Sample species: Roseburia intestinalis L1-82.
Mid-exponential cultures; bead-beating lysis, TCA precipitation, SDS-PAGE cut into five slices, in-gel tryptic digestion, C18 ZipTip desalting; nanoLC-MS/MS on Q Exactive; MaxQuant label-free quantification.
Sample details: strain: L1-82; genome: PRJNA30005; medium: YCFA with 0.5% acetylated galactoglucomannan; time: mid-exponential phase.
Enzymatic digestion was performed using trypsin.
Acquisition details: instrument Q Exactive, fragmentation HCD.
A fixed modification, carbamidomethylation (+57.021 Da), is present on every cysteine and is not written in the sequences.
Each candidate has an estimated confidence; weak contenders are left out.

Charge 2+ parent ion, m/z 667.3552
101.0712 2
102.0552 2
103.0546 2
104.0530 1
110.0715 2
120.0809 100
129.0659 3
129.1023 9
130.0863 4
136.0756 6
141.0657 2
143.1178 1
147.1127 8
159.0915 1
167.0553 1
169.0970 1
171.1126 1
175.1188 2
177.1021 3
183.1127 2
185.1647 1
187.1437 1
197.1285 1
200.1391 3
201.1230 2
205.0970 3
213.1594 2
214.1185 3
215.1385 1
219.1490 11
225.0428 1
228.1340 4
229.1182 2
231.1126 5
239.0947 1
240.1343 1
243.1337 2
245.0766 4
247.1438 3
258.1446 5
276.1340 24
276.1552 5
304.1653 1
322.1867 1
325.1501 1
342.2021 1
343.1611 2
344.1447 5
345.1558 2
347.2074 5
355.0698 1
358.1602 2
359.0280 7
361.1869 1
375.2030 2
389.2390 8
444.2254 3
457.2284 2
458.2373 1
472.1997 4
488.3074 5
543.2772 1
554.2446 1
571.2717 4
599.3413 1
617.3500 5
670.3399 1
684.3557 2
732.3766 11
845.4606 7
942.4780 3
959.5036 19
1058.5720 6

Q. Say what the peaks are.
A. 101.0712 [a2] | 102.0552 [immonium E] | 120.0809 [immonium F] | 129.0659 [b2] | 129.1023 [y1-18] | 130.0863 [y1-17] | 147.1127 [y1] | 177.1021 [internal GF-28] | 185.1647 [internal VL-28] | 200.1391 [internal NL-28] | 201.1230 [internal LD-28] | 205.0970 [internal GF] | 213.1594 [internal VL] | 214.1185 [internal VN] | 215.1385 [internal LE-28] | 219.1490 [internal FV-28] | 228.1340 [internal NL] | 229.1182 [internal LD] | 243.1337 [internal LE] | 245.0766 [internal DE] | 247.1438 [internal FV] | 258.1446 [y2-18] | 276.1340 [b3] | 276.1552 [y2] | 304.1653 [internal GFV] | 342.2021 [internal EVL] | 343.1611 [internal NLD] | 344.1447 [internal DEV] | 347.2074 [a4] | 358.1602 [internal LDE] | 361.1869 [internal FVN] | 375.2030 [b4] | 389.2390 [y3] | 457.2284 [internal LDEV] | 472.1997 [internal NLDE] | 488.3074 [y4] | 599.3413 [y5-18] | 617.3500 [y5] | 732.3766 [y6] | 845.4606 [y7] | 942.4780 [y8-17] | 959.5036 [y8]

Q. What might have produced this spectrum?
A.
1. AGFVNLDEVLEK, probability 0.99

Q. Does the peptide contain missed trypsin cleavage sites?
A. It has none.